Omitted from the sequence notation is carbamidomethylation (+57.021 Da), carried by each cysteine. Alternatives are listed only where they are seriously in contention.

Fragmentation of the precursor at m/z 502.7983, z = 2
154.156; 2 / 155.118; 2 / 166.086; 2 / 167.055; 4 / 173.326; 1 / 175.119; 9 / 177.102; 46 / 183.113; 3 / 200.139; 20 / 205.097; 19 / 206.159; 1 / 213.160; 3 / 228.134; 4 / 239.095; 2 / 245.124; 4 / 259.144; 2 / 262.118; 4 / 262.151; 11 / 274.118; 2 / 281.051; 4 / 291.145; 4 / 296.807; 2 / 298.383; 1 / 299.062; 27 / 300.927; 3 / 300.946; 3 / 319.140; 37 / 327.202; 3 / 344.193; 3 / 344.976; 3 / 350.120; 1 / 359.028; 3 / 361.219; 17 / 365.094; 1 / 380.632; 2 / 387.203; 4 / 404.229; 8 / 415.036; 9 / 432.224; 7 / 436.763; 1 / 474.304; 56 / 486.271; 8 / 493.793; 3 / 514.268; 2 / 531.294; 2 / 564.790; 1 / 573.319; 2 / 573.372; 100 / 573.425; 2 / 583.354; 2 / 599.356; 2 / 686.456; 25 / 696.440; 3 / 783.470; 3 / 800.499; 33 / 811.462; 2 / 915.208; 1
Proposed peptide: GFNIVLVSR
Confidence: tentative, 50%
Alternatives: GFNLVLVSR, tentative, 50%
Leucine and isoleucine cannot be told apart here.
Neutral mass: 1003.582 Da
Assigned peaks (best match):
y5: 573.372
y4: 474.304
a2: 177.102
b3: 319.140
y7: 800.499
y6: 686.456
internal NI-CO: 200.139
b2: 205.097
y3: 361.219
y2: 262.151
y1: 175.119
a4: 404.229
b4: 432.224
internal NI: 228.134
y2-NH3: 245.124
internal FN: 262.118
a3: 291.145
internal NIV: 327.202
y7-NH3: 783.470
parent-H2O 2+: 493.793
y3-NH3: 344.193
internal IV: 213.160
b5: 531.294
b5-NH3: 514.268

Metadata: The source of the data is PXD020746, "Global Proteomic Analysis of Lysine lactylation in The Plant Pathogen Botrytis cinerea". Recorded for this sample: organism: Botrytis cinerea; strain: B05.10; material: mycelium; genotype: wild type; medium: YEPD; extract: anti-lactyllysine enriched tryptic peptides. Digested with trypsin. Run on Q Exactive HF, fragmented with HCD.